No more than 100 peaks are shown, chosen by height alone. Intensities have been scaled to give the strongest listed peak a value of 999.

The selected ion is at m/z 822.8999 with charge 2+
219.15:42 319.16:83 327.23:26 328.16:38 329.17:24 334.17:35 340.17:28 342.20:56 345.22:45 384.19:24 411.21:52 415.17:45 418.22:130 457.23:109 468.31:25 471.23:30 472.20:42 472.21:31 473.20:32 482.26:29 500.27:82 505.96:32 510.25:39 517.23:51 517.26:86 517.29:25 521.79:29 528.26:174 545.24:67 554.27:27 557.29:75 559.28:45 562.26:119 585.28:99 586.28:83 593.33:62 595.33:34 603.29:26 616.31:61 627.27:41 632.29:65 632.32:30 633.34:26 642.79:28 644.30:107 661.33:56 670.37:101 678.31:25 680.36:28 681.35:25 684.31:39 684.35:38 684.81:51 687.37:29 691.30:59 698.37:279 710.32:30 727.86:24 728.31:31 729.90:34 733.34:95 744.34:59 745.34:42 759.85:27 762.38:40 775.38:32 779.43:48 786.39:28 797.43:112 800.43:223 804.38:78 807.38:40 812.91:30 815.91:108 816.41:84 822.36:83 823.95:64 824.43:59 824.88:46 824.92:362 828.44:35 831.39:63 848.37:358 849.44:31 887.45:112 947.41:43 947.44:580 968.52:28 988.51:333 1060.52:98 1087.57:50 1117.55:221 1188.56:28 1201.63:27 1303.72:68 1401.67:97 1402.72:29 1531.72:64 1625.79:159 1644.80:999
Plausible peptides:
#1 ILDDAGIVDTDGDGIR	0.99
Modifications: none
Chemical formula: C68H113N19O28
Termini: one end was not made by the enzyme
Order taken from the database: L2-D3, G12-R16
Explained peaks: b3 = 342.20; b4 = 457.23; a5 = 500.27; b5-H2O = 510.25; y5 = 517.26; b5 = 528.26; a6 = 557.29; b6 = 585.28; y6 = 632.29; a7 = 670.37; b7-H2O = 680.36; b7 = 698.37; y7 = 733.34; b8-H2O = 779.43; b8 = 797.43; y8 = 848.37; y9 = 947.44; y10 = 1060.52; y11 = 1117.55; y15 = 1531.72; precursor = 1644.80

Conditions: enzyme=trypsin.